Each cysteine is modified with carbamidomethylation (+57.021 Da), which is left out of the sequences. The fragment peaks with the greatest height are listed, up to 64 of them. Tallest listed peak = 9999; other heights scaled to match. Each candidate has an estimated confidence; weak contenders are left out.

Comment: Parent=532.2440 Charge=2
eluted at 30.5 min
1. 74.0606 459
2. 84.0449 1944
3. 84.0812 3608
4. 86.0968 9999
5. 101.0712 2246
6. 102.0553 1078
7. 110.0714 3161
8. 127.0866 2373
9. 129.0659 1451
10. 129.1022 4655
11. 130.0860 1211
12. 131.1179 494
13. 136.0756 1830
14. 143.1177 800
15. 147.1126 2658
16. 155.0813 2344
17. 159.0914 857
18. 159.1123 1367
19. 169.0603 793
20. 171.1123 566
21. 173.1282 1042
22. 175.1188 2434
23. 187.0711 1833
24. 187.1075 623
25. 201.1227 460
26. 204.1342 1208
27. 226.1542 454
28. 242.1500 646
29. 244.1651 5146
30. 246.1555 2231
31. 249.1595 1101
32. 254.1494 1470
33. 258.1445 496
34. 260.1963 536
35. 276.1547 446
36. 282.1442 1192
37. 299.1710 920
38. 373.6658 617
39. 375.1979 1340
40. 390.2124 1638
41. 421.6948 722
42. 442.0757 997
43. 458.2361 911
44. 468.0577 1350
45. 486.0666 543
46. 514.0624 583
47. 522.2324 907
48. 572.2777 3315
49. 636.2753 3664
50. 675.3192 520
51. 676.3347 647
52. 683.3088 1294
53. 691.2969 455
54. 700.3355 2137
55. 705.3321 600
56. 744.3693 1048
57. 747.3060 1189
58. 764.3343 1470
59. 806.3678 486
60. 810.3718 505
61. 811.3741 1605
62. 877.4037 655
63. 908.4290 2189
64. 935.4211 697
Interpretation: EGLQNM(ox)EAR (secure, 99%)
Theoretical neutral mass: 1062.4764 Da
Measured neutral mass: 1062.473 Da
Peak annotations: 175.1188: y1, 246.1555: y2, 375.1979: y3, 522.2324: y4, 636.2753: y5, 764.3343: y6, 187.0711: b2, 458.2361: y4-CH4SO, 572.2777: y5-CH4SO, 700.3355: y6-CH4SO, 747.3060: y6-NH3, 373.6658: y6-H2O 2+, 169.0603: b2-H2O, 282.1442: b3-H2O, 102.0553: a1, 299.1710: int GLQ, 84.0449: imm(E-H2O), 86.0968: imm(L/I), 101.0712: imm(Q)

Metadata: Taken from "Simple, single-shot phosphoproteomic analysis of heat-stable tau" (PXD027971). Species in the dataset: Macaca mulatta and Rattus norvegicus. The peptides result from digestion with trypsin. Source instrument: Q Exactive.